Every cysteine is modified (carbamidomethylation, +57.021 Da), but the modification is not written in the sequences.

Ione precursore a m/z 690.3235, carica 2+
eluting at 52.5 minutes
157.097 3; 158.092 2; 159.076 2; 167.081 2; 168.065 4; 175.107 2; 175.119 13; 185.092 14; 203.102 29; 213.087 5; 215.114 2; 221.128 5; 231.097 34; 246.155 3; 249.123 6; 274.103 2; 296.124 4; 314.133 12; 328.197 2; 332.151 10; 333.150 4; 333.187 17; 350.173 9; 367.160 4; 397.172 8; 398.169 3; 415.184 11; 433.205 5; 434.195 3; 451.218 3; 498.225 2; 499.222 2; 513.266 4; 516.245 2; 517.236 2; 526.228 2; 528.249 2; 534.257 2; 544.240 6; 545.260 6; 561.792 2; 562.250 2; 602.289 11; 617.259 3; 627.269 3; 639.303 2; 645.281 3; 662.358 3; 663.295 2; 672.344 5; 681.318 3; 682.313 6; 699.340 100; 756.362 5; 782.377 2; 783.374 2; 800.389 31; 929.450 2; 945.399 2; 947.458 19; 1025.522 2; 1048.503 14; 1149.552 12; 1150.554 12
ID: TETTFTPGPDSAR
Reliability: 0.99
Runners-up: none in contention
Monoisotopic mass: 1378.6365 Da
Error: -2.9 ppm
Share of listed intensity explained: 74%
Source protein: Flavin reductase domain protein (SPO1806, Q5LSG2)
Position in protein: 2-14
Protein's organism: Ruegeria pomeroyi
Observed mass: 1378.632 Da
Residues the ladder does not order: T1-E2, G8-D10
Peak annotations:
158.09 y1-NH3
159.08 int(SA)
175.12 y1
203.10 a2
213.09 b2-H2O
221.13 int(TF-CO)
231.10 b2
246.16 y2
249.12 int(TF)
274.10 int(DSA)
314.13 b3-H2O
333.19 y3
350.17 y7(2+)
367.16 int(PGPD)
415.18 b4-H2O
451.22 int(TTFT)
516.25 y10-NH3(2+)
562.25 b5-H2O
602.29 y6
663.30 b6-H2O
682.31 y7-NH3
699.34 y7
782.38 y8-H2O
800.39 y8
929.45 y9-H2O
947.46 y9
1048.50 y10
1149.55 y11
1150.55 y11 13C

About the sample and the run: The study's record names Alteromonas macleodii and Ruegeria pomeroyi DSS-3. Experimental condition: strain: DSS-3; material: cells; medium: acetate. The peptides come from proteins digested with trypsin. Acquired on Orbitrap Fusion.